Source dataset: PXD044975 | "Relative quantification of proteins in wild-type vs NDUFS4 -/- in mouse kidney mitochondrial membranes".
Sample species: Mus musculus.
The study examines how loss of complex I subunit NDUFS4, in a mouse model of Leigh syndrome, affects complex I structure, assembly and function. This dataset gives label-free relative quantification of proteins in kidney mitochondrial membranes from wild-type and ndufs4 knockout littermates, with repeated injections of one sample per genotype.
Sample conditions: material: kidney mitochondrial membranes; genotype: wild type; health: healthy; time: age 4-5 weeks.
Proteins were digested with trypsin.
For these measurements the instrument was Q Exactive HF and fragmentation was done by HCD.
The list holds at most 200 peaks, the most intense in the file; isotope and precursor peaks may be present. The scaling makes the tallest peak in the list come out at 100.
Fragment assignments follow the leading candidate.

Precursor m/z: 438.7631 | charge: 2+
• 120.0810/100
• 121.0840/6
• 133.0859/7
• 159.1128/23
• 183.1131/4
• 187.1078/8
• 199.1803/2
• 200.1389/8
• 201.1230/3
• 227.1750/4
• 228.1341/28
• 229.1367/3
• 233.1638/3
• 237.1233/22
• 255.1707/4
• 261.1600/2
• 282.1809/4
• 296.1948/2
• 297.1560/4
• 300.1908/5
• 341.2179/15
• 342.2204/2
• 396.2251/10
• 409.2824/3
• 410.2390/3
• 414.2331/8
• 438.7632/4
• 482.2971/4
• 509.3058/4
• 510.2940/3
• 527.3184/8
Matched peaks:
237.1233 y2 +FA
187.1078 b2 +SV
300.1908 b3 +I
414.2331 b4 +N
527.3184 b5 +L
282.1809 b3-18
396.2251 b4-18
509.3058 b5-18
510.2940 b5-17
159.1128 a2
438.7632 precursor^2
199.1803 int(LL-28)
200.1389 int(IN-28)
227.1750 int(LL)
228.1341 int(IN)
233.1638 int(LF-28)
261.1600 int(LF)
341.2179 int(INL)
120.0810 imm(F)
121.0840 imm(F) 13C
229.1367 int(IN) 13C
342.2204 int(INL) 13C
Suggested sequence: SVINLLFA (near certain, 98%)
Explained intensity: 89%; Cleavages seen: 5 of 7; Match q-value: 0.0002; Specificity: one end was not made by the enzyme